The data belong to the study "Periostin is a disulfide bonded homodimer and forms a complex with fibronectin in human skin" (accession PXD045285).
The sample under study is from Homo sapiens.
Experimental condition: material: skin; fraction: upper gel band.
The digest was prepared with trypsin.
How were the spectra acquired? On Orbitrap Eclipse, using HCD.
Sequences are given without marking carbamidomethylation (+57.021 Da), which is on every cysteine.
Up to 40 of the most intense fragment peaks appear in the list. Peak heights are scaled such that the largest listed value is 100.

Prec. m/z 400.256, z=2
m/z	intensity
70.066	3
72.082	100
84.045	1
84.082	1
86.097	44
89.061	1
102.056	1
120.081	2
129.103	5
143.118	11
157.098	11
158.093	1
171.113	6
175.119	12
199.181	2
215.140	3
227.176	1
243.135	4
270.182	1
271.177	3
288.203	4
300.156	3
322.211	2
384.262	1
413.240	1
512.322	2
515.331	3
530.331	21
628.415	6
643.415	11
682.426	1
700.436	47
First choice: VGLELLR - 99%
Backbone bonds with an ion: 5 of 6
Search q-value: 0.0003
From protein: Stabilin-1 (STAB1, Q9NY15)
Protein positions: 1585-1591
Taxon: Homo sapiens
Precursor neutral mass: 798.497 Da
What each peak is:
70.066	3	unknown
72.082	100	imm(V)
84.045	1	imm(E-H2O)
84.082	1	unknown
86.097	44	imm(L/I)
89.061	1	unknown
102.056	1	imm(E)
120.081	2	unknown
129.103	5	a2
143.118	11	internal-GL-CO
157.098	11	b2
158.093	1	y1-NH3
171.113	6	internal-GL
175.119	12	y1
199.181	2	internal-LL-CO
215.140	3	internal-LE-CO
227.176	1	internal-LL
243.135	4	internal-LE
270.182	1	b3
271.177	3	y2-NH3
288.203	4	y2
300.156	3	internal-GLE
322.211	2	y5^2
384.262	1	y3-NH3
413.240	1	internal-GLEL
512.322	2	y4-H2O
515.331	3	unknown
530.331	21	y4
628.415	6	unknown
643.415	11	y5
682.426	1	y6-H2O
700.436	47	y6